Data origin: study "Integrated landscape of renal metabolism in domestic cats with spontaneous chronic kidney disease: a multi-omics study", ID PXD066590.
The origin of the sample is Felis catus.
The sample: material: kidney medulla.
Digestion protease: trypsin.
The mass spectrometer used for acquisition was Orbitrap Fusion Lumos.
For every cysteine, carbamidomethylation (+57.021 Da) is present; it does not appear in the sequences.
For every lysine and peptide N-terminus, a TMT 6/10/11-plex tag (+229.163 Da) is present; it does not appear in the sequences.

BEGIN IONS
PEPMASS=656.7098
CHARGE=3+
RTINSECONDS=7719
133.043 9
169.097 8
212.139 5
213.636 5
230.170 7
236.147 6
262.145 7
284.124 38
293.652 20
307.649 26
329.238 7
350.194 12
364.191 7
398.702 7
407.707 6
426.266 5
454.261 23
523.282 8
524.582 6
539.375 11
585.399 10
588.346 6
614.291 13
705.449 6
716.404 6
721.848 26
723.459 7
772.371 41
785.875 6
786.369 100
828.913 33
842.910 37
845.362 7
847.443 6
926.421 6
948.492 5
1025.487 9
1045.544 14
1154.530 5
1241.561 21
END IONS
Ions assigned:
588.346,y6
716.404,y7
847.443,y8
948.492,y9
1045.544,y10
329.238,b1
539.375,b3
723.459,b5
350.194,y7-NH3++
705.449,b5-H2O
230.170,cleaved tag
Top hit: VPLPSLSPTMQAGTIAR
ID confidence: 90%
Alternative assignments: none in contention
Modified residues: only the fixed ones
Elemental formula: C84[13C]4H151N22[15N]O25S
Theoretical neutral mass: 1967.1077 Da
Precursor mass error: -0.1 ppm
Share of listed intensity explained: 15%
Neutral mass: 1967.108 Da